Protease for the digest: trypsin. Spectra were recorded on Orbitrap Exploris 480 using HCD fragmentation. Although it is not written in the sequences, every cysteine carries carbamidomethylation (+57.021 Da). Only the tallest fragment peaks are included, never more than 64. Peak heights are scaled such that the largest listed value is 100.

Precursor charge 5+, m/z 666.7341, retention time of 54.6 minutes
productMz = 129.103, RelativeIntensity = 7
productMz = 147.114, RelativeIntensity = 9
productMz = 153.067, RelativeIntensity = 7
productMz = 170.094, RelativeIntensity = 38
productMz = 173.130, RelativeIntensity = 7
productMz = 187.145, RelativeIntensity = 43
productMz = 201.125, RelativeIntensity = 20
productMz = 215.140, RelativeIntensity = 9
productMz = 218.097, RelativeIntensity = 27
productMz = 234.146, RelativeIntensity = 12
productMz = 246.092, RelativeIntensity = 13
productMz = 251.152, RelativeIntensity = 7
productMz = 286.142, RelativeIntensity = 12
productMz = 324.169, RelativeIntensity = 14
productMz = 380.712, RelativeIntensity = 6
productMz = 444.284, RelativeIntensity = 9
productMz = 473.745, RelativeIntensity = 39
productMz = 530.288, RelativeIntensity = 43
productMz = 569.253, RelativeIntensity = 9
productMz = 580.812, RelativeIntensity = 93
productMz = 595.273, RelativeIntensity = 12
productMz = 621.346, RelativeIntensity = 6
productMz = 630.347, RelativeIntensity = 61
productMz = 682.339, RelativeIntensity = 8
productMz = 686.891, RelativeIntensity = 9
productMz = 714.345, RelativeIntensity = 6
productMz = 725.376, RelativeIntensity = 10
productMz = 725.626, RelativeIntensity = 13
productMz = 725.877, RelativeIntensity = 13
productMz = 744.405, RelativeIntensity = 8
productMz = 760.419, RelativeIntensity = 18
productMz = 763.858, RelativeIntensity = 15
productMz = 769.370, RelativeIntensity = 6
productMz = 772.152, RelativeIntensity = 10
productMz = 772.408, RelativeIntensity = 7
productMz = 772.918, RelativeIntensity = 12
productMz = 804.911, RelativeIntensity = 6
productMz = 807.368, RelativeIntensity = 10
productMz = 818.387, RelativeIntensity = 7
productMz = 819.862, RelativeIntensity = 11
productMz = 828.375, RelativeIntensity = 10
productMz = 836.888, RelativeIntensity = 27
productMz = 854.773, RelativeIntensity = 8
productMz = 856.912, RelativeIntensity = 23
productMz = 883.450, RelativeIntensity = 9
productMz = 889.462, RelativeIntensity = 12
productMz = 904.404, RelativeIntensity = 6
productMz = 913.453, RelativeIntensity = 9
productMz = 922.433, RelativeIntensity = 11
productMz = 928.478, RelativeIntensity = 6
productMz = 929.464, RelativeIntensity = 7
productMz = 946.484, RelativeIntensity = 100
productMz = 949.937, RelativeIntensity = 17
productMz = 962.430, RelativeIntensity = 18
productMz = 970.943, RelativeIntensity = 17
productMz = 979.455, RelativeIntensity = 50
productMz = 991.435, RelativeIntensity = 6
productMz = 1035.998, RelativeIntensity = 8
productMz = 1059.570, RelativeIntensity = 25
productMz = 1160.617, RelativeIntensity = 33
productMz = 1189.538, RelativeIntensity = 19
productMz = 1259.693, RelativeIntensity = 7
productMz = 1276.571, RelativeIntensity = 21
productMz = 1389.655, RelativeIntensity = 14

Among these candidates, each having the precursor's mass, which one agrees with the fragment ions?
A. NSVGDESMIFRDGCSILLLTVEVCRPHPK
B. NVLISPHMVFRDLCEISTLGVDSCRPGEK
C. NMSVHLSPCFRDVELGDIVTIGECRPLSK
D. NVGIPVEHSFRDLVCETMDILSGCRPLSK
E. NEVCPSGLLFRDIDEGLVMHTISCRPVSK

Candidate C. b and y ions matched in the spectrum: 1 for A, 2 for B, 25 for C, 5 for D and 2 for E.

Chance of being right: 0.99
Peaks accounted for:
147.114	y1
234.146	y2
444.284	y4
760.419	y6
380.712	y6 2+
889.462	y7
946.484	y8
473.745	y8 2+
1059.570	y9
530.288	y9 2+
1160.617	y10
580.812	y10 2+
1259.693	y11
630.347	y11 2+
686.891	y12 2+
744.405	y13 2+
772.918	y14 2+
883.450	y23 3+
246.092	b2
569.253	b5
682.339	b6
769.370	b7
836.888	b14 2+
979.455	b17 2+
1035.998	b18 2+
129.103	y1-H2O
928.478	y8-H2O
929.464	y8-NH3
621.346	y11-H2O 2+
763.858	b13-NH3 2+
828.375	b14-NH3 2+
970.943	b17-NH3 2+
218.097	a2
173.130	int. LS-CO
187.145	int. TI-CO
201.125	int. LS
215.140	int. TI
251.152	int. HL
286.142	int. LGD
324.169	int. SVH